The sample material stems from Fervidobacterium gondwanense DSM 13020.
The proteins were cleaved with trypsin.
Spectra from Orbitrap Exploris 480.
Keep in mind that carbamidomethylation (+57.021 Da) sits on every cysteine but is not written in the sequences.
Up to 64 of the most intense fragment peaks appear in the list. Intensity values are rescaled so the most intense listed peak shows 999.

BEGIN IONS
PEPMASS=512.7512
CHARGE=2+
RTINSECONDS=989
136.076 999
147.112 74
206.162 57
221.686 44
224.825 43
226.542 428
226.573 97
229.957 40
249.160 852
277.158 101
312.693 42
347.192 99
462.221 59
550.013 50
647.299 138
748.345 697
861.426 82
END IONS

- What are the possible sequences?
  - YITGQDAEK | 99%

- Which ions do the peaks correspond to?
  136.076 imm(Y), 147.112 y1, 249.160 a2, 277.158 b2, 347.192 y3, 462.221 y4, 647.299 y6, 748.345 y7, 861.426 y8